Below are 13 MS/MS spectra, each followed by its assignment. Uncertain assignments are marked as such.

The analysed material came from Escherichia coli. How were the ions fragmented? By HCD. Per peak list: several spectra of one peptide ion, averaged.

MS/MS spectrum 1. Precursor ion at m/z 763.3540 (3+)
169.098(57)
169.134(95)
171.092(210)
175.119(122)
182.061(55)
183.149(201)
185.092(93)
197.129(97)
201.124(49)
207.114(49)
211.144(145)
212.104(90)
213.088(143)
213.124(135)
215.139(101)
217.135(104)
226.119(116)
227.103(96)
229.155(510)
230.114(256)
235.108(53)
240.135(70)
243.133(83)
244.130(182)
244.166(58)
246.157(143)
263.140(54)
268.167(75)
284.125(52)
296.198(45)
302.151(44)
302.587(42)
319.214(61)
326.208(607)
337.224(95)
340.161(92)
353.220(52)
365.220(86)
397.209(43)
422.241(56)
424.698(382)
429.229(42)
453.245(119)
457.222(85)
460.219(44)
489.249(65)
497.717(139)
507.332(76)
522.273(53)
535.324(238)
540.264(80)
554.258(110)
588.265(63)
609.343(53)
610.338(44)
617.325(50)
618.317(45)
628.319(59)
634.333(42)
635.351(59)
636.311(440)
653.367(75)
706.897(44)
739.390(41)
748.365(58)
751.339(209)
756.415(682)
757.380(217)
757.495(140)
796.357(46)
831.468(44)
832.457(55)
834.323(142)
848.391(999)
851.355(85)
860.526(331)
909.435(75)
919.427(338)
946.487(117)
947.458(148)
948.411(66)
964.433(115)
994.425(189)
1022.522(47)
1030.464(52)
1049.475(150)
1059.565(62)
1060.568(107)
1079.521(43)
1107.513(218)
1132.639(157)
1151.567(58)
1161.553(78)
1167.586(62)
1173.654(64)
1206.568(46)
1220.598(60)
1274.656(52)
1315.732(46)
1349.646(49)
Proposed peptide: WPLAHM[Oxidation]M[Oxidation]DLLEAPDFNEAR
Est. probability: 80%
Lower-ranked matches: W[Oxidation]PLAHMM[Oxidation]DLLEAPDFNEAR [10%]; W[Oxidation]PLAHM[Oxidation]MDLLEAPDFNEAR [5%]
Peak assignments for the first candidate: 175.119 is y1 | 246.157 is y2 | 284.125 is internal APD | 424.698 is y7++ | 460.219 is y8++ | 489.249 is y4 | 636.311 is y5 | 751.339 is y6 | 848.391 is y7 | 919.427 is y8 | 1030.464 is y9-H2O | 1161.553 is y10 | 1274.656 is y11

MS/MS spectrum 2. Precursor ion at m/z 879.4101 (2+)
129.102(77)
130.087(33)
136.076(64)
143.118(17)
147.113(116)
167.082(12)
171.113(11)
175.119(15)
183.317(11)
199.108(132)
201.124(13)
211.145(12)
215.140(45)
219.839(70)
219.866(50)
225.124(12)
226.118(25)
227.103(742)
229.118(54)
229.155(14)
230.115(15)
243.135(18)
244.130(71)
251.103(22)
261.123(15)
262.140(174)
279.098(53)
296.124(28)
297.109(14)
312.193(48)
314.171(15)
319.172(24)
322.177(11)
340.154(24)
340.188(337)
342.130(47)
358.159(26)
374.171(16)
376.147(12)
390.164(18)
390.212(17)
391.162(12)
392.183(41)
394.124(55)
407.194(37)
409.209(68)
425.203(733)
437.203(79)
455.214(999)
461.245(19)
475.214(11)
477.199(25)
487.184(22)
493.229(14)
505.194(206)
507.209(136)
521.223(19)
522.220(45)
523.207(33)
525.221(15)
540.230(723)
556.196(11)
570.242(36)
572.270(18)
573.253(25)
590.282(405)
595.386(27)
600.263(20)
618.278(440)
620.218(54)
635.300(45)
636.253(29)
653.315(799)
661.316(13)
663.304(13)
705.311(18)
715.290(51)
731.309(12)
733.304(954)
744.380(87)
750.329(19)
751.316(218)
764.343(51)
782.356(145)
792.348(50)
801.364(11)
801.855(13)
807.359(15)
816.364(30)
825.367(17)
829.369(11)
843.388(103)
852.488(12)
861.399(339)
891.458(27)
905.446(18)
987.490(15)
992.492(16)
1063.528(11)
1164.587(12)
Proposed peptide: GISYE[Carboxy]TATFPWAASGR
Est. probability: 90%
Mods: carboxylation on E5 | Backbone bonds with an ion: 10 of 15
Peak assignments: 136.076 is imm(Y) | 143.118 is a2 | 171.113 is b2 | 175.119 is y1 | 319.172 is y3 | 390.212 is y4 | 461.245 is y5 | 744.380 is y7 | 891.458 is y8 | 992.492 is y9 | 1063.528 is y10 | 1164.587 is y11

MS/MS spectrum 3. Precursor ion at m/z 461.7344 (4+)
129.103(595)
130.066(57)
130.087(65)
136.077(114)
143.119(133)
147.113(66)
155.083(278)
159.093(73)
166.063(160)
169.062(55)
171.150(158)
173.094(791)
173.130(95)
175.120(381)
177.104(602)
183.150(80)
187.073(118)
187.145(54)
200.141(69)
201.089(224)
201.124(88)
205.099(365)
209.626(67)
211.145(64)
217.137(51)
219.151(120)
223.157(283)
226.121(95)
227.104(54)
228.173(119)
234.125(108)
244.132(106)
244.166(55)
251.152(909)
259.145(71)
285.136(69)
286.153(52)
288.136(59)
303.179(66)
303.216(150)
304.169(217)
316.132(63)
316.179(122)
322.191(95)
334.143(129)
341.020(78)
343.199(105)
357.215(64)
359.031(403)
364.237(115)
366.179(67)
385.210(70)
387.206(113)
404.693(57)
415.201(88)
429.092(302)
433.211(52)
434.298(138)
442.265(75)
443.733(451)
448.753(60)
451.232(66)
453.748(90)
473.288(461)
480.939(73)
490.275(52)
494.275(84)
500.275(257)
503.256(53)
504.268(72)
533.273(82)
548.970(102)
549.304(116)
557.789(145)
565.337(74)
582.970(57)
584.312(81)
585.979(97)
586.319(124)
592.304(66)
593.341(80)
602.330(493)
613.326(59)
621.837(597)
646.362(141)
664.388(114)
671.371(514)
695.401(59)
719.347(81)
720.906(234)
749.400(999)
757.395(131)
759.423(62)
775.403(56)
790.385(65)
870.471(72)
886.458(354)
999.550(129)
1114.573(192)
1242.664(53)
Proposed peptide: LHIIEPM[Oxidation]GFAWDDKR
Est. probability: 90%
Mods: oxidation on M7 | Backbone bonds with an ion: 8 of 14
Peak assignments: 159.093 is imm(W) | 175.120 is y1 | 209.626 is y3++ | 223.157 is a2 | 251.152 is b2 | 303.216 is y2 | 364.237 is b3 | 533.273 is y4 | 719.347 is y5 | 790.385 is y6

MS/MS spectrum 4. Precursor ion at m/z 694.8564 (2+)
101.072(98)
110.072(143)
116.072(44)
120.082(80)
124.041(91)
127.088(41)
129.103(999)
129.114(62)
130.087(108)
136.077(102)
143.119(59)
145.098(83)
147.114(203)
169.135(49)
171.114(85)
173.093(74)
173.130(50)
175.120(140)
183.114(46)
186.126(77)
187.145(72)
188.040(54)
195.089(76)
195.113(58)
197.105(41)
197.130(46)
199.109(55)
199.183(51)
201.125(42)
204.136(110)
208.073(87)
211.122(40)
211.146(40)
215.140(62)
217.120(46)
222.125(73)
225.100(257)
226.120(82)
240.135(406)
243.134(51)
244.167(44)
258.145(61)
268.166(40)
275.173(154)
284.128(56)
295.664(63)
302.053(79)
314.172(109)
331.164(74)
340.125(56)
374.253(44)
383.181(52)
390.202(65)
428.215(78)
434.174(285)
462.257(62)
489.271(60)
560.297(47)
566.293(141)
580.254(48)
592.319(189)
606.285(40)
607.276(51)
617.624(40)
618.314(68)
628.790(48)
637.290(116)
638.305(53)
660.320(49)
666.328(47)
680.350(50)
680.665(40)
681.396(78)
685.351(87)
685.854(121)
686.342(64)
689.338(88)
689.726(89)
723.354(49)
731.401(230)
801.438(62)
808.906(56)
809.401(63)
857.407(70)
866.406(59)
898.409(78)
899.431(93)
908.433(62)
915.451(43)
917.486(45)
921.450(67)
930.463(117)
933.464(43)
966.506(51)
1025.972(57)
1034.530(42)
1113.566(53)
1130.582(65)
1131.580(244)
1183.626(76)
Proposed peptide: EKPT[Oxidation]WLEVDAGK
Est. probability: 99%
Mods: oxidation on T4 | Backbone bonds with an ion: 10 of 11
Peak assignments: 129.103 is y1-H2O | 130.087 is y1-NH3 | 147.114 is y1 | 186.126 is y2-H2O | 204.136 is y2 | 240.135 is b2-H2O | 258.145 is b2 | 275.173 is y3 | 390.202 is y4 | 489.271 is y5 | 566.293 is y10++ | 618.314 is y6 | 685.854 is precursor-H2O++ | 686.342 is precursor-NH3++ | 731.401 is y7 | 917.486 is y8 | 1034.530 is y9 | 1113.566 is y10-H2O | 1131.580 is y10

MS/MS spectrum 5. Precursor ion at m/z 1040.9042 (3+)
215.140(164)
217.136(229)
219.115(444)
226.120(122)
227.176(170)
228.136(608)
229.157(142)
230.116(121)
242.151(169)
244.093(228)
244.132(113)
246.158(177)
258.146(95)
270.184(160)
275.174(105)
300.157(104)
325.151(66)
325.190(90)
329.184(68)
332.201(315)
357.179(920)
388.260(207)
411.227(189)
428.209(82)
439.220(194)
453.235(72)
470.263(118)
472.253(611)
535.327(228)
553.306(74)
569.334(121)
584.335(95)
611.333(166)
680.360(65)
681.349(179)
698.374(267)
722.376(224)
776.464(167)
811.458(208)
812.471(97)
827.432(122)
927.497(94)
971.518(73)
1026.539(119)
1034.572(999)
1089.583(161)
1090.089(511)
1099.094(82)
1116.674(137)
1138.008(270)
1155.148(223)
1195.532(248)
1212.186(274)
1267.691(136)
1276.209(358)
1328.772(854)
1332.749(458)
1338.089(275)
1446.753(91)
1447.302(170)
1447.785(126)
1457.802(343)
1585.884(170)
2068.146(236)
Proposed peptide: LNEVIELLQ[Deamidated]PAWQKEPDLNLLQFLQK
Est. probability: 98%
Mods: deamidation on Q9 | Backbone bonds with an ion: 16 of 25
Peak assignments: 227.176 is internal LL | 228.136 is b2 | 242.151 is internal LQ | 244.093 is internal NE | 258.146 is y2-NH3 | 275.174 is y2 | 329.184 is a3 | 332.201 is y5++ | 357.179 is b3 | 388.260 is y3 | 411.227 is internal LQ[Deamidated]PA | 439.220 is b4-NH3 | 535.327 is y4 | 553.306 is internal PDLNL | 569.334 is b5 | 611.333 is internal PAWQK | 680.360 is b6-H2O | 681.349 is b6-NH3 | 698.374 is b6 | 776.464 is y6 | 811.458 is b7 | 812.471 is b7 isotope | 1034.572 is y17++ | 1090.089 is y18-H2O++ | 1099.094 is y18++ | 1116.674 is y9 | 1212.186 is y20++ | 1267.691 is y21-H2O++ | 1328.772 is y11 | 1447.302 is y24++ | 1447.785 is y24++ isotope | 1457.802 is y12 | 1585.884 is y13 | 2068.146 is y17

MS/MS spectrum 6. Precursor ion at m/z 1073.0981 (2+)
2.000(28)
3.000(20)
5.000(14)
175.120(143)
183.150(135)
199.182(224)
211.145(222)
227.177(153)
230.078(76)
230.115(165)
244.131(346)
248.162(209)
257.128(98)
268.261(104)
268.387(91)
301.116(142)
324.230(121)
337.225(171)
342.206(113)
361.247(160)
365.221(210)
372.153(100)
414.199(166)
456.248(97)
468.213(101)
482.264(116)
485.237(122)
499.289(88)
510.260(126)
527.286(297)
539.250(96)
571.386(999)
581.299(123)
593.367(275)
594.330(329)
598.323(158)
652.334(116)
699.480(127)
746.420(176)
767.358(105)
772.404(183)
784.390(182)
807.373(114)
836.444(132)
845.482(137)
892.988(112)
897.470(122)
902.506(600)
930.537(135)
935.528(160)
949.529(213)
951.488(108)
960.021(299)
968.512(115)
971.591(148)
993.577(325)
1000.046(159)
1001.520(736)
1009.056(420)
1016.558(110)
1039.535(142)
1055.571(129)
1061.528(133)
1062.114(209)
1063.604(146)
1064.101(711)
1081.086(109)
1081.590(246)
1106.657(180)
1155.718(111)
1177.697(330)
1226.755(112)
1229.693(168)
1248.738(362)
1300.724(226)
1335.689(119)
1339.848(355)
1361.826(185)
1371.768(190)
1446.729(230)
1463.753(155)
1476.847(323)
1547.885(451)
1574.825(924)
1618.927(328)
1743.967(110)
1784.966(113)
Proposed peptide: LLDNAAADLAAISGQKPLITK and a sodium ion in place of a proton (+21.982 Da), position not fixed by the fragments
Est. probability: 99%
Peak assignments: 183.150 is internal PL-CO | 199.182 is a2 | 211.145 is internal PL | 227.177 is b2 | 230.078 is internal DN | 248.162 is y2 | 257.128 is internal NAA | 301.116 is internal DNA | 324.230 is internal PLI | 342.206 is b3 | 361.247 is y3 | 372.153 is internal DNAA | 414.199 is internal LDNA | 456.248 is b4 | 499.289 is a5 | 510.260 is b5-NH3 | 527.286 is b5 | 571.386 is y5 | 581.299 is b6-NH3 | 598.323 is b6 | 652.334 is b7-NH3 | 699.480 is y6 | 836.444 is b17++ | 845.482 is y17++ | 892.988 is b18++ | 902.506 is y18++ | 949.529 is b19++ | 960.021 is y19++ | 971.591 is y9 | 1000.046 is b20++ | 1016.558 is y20++ | 1061.528 is b11 | 1064.101 is precursor-H2O++ | 1155.718 is y11 | 1226.755 is y12 | 1339.848 is y13 | 1446.729 is b15 | 1476.847 is y14 | 1547.885 is y15 | 1574.825 is b16 | 1618.927 is y16 | 1784.966 is b18

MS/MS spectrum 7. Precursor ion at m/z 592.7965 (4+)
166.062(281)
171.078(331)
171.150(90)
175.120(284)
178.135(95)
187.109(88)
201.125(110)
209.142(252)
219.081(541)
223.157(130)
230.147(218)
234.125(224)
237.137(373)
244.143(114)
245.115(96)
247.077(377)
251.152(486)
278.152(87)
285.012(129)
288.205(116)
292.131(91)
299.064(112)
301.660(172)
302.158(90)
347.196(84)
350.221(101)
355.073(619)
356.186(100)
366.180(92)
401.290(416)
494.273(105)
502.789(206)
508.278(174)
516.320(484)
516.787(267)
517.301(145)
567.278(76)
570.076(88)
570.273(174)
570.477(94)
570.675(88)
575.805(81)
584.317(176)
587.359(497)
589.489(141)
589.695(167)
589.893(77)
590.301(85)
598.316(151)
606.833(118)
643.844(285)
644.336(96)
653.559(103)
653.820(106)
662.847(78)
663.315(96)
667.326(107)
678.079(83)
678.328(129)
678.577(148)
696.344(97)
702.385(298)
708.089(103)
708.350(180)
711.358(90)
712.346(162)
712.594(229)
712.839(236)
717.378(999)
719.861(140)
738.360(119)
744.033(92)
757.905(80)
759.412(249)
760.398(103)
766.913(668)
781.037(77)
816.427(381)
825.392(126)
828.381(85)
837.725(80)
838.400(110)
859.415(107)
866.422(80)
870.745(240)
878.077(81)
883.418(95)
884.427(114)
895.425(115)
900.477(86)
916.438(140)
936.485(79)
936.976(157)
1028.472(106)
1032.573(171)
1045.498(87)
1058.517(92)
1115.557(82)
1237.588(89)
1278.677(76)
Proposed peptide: RKQTSLNGFYQDNGGDADLLR
Est. probability: 99%
Mods: none | Backbone bonds with an ion: 13 of 20
Peak assignments: 175.120 is y1 | 288.205 is y2 | 401.290 is y3 | 508.278 is b9-NH3++ | 516.320 is y4 | 516.787 is b9++ | 584.317 is b5-NH3 | 587.359 is y5 | 598.316 is b10++ | 702.385 is y6 | 719.861 is b12++ | 759.412 is y7 | 816.427 is y8 | 825.392 is b15-NH3++ | 884.427 is y16++ | 1028.472 is y10-NH3 | 1032.573 is b9 | 1045.498 is y10

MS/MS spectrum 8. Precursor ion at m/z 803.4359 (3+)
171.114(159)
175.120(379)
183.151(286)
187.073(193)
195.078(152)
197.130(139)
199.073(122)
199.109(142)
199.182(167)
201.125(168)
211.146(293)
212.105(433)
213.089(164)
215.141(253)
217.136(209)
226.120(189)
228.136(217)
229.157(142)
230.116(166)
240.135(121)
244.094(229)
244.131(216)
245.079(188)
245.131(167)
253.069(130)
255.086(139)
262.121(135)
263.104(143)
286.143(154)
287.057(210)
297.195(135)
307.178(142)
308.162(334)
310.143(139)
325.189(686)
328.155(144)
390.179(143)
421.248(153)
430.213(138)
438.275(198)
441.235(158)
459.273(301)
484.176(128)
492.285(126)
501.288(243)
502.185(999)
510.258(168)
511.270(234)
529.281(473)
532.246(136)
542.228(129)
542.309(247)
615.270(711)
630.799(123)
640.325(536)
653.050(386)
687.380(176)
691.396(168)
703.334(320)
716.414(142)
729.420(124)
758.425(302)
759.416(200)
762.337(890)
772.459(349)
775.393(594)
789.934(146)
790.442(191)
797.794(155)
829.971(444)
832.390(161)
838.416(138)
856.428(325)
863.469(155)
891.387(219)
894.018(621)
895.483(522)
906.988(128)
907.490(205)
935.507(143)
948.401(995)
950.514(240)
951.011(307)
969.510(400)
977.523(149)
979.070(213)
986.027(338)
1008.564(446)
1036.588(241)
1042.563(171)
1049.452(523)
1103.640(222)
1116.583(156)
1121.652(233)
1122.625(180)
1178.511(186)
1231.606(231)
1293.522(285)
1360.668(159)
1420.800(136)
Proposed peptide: NPLLASSFGTGELILHALDNGIR
Est. probability: 99%
Mods: none | Backbone bonds with an ion: 15 of 22
Peak assignments: 175.120 is y1 | 195.078 is b2-NH3 | 212.105 is b2 | 297.195 is a3 | 307.178 is b3-H2O | 308.162 is b3-NH3 | 325.189 is b3 | 421.248 is b4-NH3 | 438.275 is b4 | 459.273 is y4 | 492.285 is b5-NH3 | 687.380 is y6 | 758.425 is y7 | 759.416 is y7 isotope | 789.934 is y15++ | 790.442 is y15++ isotope | 863.469 is y16++ | 895.483 is y8 | 906.988 is y17++ | 907.490 is y17++ isotope | 950.514 is y18++ | 951.011 is y18++ isotope | 977.523 is y19-NH3++ | 986.027 is y19++ | 1008.564 is y9 | 1042.563 is y20++ | 1103.640 is y10-H2O | 1121.652 is y10 | 1420.800 is y13

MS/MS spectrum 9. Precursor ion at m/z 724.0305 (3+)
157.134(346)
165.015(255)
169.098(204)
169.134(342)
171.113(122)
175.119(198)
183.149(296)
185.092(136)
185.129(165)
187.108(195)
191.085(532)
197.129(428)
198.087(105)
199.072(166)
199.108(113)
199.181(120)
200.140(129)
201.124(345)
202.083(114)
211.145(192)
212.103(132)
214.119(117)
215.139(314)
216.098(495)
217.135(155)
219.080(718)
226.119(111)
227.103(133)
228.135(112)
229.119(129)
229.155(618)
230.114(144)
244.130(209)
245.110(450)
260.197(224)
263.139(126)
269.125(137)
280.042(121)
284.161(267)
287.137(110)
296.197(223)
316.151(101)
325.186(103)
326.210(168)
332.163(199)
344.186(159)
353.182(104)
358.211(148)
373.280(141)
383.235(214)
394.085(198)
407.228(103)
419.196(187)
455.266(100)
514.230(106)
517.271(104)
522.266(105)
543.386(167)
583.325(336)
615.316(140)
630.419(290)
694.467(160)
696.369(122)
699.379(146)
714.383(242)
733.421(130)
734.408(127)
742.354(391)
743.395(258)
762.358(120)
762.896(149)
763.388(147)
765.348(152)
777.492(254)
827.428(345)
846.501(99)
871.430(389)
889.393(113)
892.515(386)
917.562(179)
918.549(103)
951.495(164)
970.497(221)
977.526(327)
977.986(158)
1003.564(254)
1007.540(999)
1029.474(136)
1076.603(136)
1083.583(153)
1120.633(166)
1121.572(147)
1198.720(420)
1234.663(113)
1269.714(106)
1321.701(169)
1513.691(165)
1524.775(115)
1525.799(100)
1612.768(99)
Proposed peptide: SMISPVVC[Dioxidation]SNIDDFSGLIIK
Est. probability: 99%
Mods: dioxidation on C8 | Backbone bonds with an ion: 15 of 19
Peak assignments: 191.085 is a2 | 219.080 is b2 | 260.197 is y2 | 284.161 is internal SPV | 296.197 is internal PVV | 332.163 is b3 | 373.280 is y3 | 383.235 is internal SPVV | 419.196 is b4 | 543.386 is y5 | 615.316 is b6 | 630.419 is y6 | 696.369 is b7-H2O | 714.383 is b7 | 777.492 is y7 | 892.515 is y8 | 1007.540 is y9 | 1120.633 is y10 | 1234.663 is y11 | 1321.701 is y12

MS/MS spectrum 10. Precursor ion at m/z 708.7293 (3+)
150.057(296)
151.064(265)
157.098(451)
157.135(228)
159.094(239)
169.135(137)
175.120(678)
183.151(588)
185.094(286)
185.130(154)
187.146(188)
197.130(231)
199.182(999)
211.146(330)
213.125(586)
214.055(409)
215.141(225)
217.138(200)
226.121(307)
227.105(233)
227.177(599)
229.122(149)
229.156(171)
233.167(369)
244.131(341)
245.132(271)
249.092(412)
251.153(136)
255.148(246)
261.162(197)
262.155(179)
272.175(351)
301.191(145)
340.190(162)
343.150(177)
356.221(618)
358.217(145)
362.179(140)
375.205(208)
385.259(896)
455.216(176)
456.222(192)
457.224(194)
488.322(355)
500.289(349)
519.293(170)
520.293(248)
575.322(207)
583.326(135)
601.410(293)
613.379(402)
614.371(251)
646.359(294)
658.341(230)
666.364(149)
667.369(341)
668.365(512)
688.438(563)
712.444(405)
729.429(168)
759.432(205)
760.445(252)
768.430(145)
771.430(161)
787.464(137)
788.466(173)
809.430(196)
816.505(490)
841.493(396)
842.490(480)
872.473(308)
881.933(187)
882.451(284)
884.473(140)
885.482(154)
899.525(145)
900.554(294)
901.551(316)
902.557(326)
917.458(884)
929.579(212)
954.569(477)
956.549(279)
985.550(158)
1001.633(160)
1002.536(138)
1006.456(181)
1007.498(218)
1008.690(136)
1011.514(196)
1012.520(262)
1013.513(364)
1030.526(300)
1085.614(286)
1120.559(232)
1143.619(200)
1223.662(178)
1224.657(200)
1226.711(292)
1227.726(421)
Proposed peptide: LIEIPMNSPEALQSISILR
Est. probability: 99%
Mods: none | Backbone bonds with an ion: 9 of 18
Peak assignments: 175.120 is y1 | 199.182 is a2 | 227.177 is b2 | 356.221 is b3 | 488.322 is y4 | 601.410 is y5 | 688.438 is y6 | 816.505 is y7 | 929.579 is y8 | 1226.711 is y11 | 1227.726 is y11 isotope

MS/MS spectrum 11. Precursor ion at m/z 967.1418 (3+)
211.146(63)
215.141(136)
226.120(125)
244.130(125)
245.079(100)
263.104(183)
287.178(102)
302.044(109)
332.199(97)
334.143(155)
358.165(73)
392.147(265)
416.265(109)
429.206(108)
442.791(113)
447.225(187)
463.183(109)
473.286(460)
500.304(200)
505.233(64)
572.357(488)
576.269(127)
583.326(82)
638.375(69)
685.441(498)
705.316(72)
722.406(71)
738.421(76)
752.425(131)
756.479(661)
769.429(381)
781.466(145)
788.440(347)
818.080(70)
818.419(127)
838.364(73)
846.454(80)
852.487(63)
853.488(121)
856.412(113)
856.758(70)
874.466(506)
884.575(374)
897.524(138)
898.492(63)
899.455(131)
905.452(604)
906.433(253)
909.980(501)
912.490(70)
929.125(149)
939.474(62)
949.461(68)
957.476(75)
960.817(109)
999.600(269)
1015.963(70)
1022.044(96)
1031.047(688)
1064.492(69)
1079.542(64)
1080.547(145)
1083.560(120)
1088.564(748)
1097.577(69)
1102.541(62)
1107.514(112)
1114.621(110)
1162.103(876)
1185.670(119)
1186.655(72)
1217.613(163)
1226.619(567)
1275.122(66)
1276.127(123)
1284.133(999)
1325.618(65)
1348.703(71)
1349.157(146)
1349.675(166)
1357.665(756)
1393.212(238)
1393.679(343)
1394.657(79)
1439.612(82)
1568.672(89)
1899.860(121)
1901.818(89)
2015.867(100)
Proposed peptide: LAFDEF[Deamidated]DELAGDRAYADDKAIVGGIAR
Est. probability: 99%
Mods: deamidation on F6 | Backbone bonds with an ion: 18 of 26
Peak assignments: 244.130 is internal DK | 245.079 is internal DE | 263.104 is internal FD | 332.199 is b3 | 334.143 is internal AFD | 358.165 is internal DEL | 392.147 is internal FDE | 416.265 is y4 | 429.206 is internal DELA | 442.791 is y9++ | 447.225 is b4 | 463.183 is internal AFDE | 473.286 is y5 | 500.304 is y10++ | 572.357 is y6 | 576.269 is b5 | 685.441 is y7 | 756.479 is y8 | 788.440 is y15++ | 856.758 is y24+++ | 874.466 is y17++ | 884.575 is y9 | 909.980 is y18++ | 999.600 is y10 | 1022.044 is y20-H2O++ | 1031.047 is y20++ | 1088.564 is y21++ | 1114.621 is y11 | 1185.670 is y12 | 1186.655 is y12 isotope | 1349.157 is y25-H2O++ | 1349.675 is y25-H2O++ isotope | 1393.679 is y26++ | 2015.867 is b18

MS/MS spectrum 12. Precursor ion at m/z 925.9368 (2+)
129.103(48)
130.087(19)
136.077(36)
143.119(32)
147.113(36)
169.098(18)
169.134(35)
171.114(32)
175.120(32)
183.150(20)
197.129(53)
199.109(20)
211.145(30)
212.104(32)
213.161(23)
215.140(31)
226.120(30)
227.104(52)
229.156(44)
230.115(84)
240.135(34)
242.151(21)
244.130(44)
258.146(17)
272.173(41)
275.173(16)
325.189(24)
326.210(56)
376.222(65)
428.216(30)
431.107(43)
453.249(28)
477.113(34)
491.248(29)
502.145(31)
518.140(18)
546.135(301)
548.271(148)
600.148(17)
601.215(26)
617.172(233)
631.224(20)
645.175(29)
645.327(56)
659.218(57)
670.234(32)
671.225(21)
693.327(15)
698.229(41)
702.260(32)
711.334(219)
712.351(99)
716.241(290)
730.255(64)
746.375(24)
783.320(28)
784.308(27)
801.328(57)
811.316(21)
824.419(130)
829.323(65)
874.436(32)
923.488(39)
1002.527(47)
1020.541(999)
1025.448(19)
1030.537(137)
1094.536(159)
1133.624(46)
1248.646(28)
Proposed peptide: VACPECDIPVIYGDTQK
Est. probability: 99%
Mods: none | Backbone bonds with an ion: 12 of 16
Peak assignments: 129.103 is y1-H2O | 130.087 is y1-NH3 | 136.077 is imm(Y) | 143.119 is a2 | 147.113 is y1 | 169.134 is internal PV-CO | 171.114 is b2 | 183.150 is internal IP-CO | 197.129 is internal PV | 199.109 is internal PE-CO | 211.145 is internal IP | 212.104 is internal TQ-H2O | 213.161 is internal VI | 227.104 is internal PE | 230.115 is internal TQ | 258.146 is y2-NH3 | 275.173 is y2 | 376.222 is y3 | 491.248 is y4 | 548.271 is y5 | 645.327 is internal PVIYGD | 693.327 is y6-H2O | 711.334 is y6 | 824.419 is y7 | 923.488 is y8 | 1002.527 is y9-H2O | 1020.541 is y9 | 1133.624 is y10 | 1248.646 is y11

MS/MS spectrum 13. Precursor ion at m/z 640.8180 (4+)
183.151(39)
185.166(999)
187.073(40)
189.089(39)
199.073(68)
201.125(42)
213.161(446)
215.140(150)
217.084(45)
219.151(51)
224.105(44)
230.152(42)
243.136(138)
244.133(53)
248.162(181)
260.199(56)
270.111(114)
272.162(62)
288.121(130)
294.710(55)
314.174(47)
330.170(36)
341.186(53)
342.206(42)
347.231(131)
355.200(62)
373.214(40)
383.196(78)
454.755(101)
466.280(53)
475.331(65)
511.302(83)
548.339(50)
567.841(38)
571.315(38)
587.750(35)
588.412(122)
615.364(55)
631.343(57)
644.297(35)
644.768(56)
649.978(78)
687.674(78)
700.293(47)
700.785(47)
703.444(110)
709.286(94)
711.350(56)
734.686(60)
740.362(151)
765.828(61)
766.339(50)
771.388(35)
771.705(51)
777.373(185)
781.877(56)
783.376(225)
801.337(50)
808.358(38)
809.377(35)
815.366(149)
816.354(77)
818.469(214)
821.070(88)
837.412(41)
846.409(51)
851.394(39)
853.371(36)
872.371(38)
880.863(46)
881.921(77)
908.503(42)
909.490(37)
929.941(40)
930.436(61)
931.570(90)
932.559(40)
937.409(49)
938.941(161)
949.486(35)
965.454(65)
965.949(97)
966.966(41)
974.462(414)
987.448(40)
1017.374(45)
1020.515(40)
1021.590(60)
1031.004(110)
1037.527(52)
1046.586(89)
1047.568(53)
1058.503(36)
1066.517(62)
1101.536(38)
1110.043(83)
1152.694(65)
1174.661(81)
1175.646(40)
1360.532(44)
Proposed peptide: VLESAIANAEHNDGADIDDLKVTK and a sodium ion in place of a proton (+21.982 Da), position not fixed by the fragments
Est. probability: 99%
Peak assignments: 185.166 is a2 | 187.073 is internal AD | 189.089 is internal ES-CO | 199.073 is internal ES-H2O | 201.125 is internal VT | 213.161 is b2 | 215.140 is internal LE-CO | 217.084 is internal ES | 230.152 is y2-H2O | 243.136 is internal LE | 248.162 is y2 | 270.111 is internal ESA-H2O | 272.162 is internal SAI | 288.121 is internal ESA | 294.710 is y5++ | 330.170 is internal LES | 342.206 is b3 | 347.231 is y3 | 373.214 is y10+++ | 466.280 is y8++ | 475.331 is y4 | 588.412 is y5 | 649.978 is y18+++ | 687.674 is y19+++ | 703.444 is y6 | 711.350 is y20+++ | 740.362 is y21+++ | 771.705 is b22+++ | 783.376 is y22+++ | 815.366 is b16++ | 818.469 is y7 | 821.070 is y23+++ | 846.409 is y15++ | 881.921 is y16++ | 929.941 is y17-H2O++ | 930.436 is y17-NH3++ | 938.941 is y17++ | 965.454 is y18-H2O++ | 965.949 is y18-NH3++ | 974.462 is y18++ | 1020.515 is b10 | 1031.004 is y19++ | 1046.586 is y9 | 1066.517 is y20++ | 1101.536 is y21-NH3++ | 1110.043 is y21++